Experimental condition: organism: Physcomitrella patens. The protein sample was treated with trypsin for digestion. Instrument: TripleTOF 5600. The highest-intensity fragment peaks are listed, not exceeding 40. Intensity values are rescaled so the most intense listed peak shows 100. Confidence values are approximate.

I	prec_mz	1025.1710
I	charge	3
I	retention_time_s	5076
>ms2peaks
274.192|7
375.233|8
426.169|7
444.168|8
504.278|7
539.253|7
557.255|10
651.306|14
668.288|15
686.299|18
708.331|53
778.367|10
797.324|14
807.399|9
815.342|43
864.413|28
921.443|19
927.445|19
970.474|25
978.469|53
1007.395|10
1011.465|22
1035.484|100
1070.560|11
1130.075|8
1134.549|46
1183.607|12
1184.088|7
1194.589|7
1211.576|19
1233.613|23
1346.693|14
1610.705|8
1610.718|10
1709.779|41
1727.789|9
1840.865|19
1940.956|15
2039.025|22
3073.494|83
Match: EAGADLEEPVTVDNSTVLVVGGGGVGM(ox)ETVR
Match confidence: almost certain, 99%
Formula: C128H213N35O50S
Calculated monoisotopic mass: 3072.4921 Da
Error: -0.3 ppm
Share of listed intensity explained: 88%
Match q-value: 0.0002
Order taken from the database: E1-D5, P9-V10, T11-V12, D13-V17, V30-R31
Fragment annotation: y2 = 274.19, y3 = 375.23, b5-H2O = 426.17, b5 = 444.17, y4 = 504.28, b6-H2O = 539.25, b6 = 557.26, y5 = 651.31, b7-H2O = 668.29, b7 = 686.30, y6 = 708.33, b8-H2O = 797.32, y7 = 807.40, b8 = 815.34, y8 = 864.41, y9 = 921.44, y10 = 978.47, b10 = 1011.47, y11 = 1035.48, y12-CH4SO = 1070.56, y23++ = 1130.08, y12 = 1134.55, y24++ = 1194.59, b12 = 1211.58, y13 = 1233.61, y14 = 1346.69, b16-H2O = 1610.72, b17-H2O = 1709.78, b17 = 1727.79, b18 = 1840.87, b20 = 2039.03, p = 3073.49